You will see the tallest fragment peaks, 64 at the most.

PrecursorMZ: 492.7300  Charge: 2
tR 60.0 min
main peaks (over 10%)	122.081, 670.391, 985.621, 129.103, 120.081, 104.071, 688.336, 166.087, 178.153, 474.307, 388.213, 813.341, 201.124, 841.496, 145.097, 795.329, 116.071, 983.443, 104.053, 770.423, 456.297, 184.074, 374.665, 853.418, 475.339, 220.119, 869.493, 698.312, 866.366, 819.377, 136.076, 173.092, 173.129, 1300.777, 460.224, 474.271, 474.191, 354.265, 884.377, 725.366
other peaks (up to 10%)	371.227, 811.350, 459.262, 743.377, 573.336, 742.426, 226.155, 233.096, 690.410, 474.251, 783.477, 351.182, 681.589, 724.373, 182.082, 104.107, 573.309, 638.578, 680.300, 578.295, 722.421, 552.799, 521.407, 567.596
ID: MEKAIDMF (confidence 99%)
Precursor mass error: -0.2 ppm | Share of listed intensity explained: 18% | Cleavages seen: 6 of 7 | Protein: Mitochondrial import receptor subunit TOM70 (TOMM70, O94826) | Measured neutral mass: 983.445 Da | Order not shown by the fragments: K3-A4
Annotation: 166.087: y1, 724.373: y6, 853.418: y7, 460.224: b4, 573.309: b5, 688.336: b6, 819.377: b7, 233.096: a2, 104.053: immonium M, 120.081: immonium F

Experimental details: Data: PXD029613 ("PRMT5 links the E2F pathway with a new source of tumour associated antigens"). Origin (species): Homo sapiens. Recorded for this sample: strain: HCT116; material: colon cancer cells. Enzyme: none (no digestion step). MS instrument: Orbitrap Fusion Lumos.